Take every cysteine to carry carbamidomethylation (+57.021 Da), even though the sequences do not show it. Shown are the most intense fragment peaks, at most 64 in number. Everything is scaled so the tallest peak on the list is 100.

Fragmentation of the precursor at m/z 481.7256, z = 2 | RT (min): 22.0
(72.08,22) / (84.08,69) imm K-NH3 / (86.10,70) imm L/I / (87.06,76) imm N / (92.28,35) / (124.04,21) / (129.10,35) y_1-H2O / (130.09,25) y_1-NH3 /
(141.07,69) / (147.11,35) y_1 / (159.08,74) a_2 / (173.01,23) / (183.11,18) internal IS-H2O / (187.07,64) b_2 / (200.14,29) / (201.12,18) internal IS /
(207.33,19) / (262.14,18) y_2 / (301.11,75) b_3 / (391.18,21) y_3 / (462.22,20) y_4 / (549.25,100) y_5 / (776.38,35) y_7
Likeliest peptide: ADNISAEDK (confidence 50%); or ADNLSAEDK (confidence 50%)
Precursor neutral mass: 961.437 Da

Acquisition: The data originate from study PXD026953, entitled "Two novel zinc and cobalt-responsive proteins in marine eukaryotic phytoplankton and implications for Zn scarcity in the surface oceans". Experimental condition: organism: Thalassiosira pseudonana; strain: CCMP1335; material: whole cells; treatment: zinc added (no cobalt); time: log phase; medium: EDTA-buffered trace metal seawater medium. Protease for the digest: trypsin. The instrument used was Q Exactive.